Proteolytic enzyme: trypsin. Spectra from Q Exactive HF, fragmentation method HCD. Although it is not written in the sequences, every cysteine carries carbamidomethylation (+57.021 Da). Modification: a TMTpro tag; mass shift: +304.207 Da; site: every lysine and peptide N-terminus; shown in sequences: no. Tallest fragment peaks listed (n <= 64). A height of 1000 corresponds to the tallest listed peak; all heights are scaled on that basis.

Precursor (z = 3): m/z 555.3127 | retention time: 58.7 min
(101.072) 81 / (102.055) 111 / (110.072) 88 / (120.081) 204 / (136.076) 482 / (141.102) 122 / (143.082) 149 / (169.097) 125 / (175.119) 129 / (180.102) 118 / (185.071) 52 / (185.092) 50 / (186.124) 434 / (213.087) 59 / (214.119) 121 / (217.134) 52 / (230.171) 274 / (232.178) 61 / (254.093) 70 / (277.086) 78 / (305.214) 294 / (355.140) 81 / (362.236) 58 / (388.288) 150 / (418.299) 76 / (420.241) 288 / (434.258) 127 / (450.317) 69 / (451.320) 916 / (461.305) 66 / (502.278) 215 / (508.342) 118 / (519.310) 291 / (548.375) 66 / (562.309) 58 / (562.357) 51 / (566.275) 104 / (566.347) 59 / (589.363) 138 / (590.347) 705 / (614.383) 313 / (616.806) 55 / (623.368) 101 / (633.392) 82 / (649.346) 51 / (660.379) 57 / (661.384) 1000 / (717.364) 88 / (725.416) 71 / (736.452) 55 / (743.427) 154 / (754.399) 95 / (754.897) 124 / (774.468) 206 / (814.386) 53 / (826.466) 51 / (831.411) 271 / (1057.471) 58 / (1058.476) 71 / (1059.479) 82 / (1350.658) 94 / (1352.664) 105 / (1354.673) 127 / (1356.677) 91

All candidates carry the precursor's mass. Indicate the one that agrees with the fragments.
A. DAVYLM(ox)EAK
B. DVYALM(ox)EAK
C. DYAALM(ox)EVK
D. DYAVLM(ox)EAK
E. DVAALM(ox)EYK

E, i.e. DVAALM(ox)EYK. Ion matches (b and y): 3 for A, 3 for B, 3 for C, 2 for D and 9 for E.

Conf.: 99%
Assignments:
ion	m/z
b4	661.384
y1	451.320
b3	590.347
immonium Y	136.076
y2	614.383
tag ion	305.214
b2	519.310
b1	420.241
y5^2+	502.278
b5	774.468
y3	743.427
internal AA	143.082
immonium E	102.055
a4	633.392
internal M(ox)E	277.086
y3-H2O	725.416
a3	562.357
y4-CH4SO	826.466